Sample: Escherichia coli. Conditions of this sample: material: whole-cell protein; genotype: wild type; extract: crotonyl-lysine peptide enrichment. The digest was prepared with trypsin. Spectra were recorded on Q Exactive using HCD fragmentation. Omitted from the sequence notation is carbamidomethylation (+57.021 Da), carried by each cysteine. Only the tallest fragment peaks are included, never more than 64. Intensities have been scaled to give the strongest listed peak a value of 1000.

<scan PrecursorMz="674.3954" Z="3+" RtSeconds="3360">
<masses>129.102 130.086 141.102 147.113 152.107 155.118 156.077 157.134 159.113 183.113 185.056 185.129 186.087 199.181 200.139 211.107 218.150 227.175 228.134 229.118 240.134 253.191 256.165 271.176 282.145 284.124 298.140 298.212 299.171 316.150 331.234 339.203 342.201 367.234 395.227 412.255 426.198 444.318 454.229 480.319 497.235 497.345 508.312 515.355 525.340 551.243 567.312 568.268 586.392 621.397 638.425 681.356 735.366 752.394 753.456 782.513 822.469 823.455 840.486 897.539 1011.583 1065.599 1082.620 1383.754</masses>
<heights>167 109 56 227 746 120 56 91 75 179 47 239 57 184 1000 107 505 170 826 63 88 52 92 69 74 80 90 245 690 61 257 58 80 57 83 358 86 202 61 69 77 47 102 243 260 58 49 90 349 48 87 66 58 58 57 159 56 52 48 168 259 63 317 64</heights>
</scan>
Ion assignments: y1 at 147.11, y2 at 218.15, y3 at 331.23, y4 at 444.32, y5 at 515.36, y6 at 586.39, y7 at 782.51, y8 at 897.54, y9 at 1011.58, y10 at 1082.62, y13 at 1383.75, b2 at 228.13, b3 at 299.17, b4 at 412.26, b5 at 525.34, b6 at 638.43, b7 at 753.46, b8 at 840.49, y1-H2O at 129.10, y1-NH3 at 130.09, y10-NH3 at 1065.60, b2-NH3 at 211.11, b3-NH3 at 282.15, b4-NH3 at 395.23, b5-NH3 at 508.31, b6-NH3 at 621.40, b8-H2O at 822.47, b8-NH3 at 823.46, a2 at 200.14, a3 at 271.18, a5 at 497.35, internal LA-CO at 157.13, internal LA at 185.13, internal AN at 186.09, internal LL-CO at 199.18, internal LL at 227.18, internal LD at 229.12, internal AAL at 256.17, internal LDS-H2O at 298.14, internal LAL at 298.21, internal LDS at 316.15, internal K[Crotonyl]AA at 339.20, internal LLD at 342.20, internal NDK[Crotonyl] at 426.20, internal DK[Crotonyl]AA at 454.23, internal ANDK[Crotonyl] at 497.24
Best hit: NLALLLDSVANDK[Crotonyl]AALIAK, 0.99
PTMs: crotonylation on K13
Chemical formula: C91H157N23O28
Calculated mass: 2020.1568 Da
Mass error: +3.7 ppm
Explained intensity: 81%
Bonds covered: 17 of 18
Species: Escherichia coli
Order taken from the database: N1-L2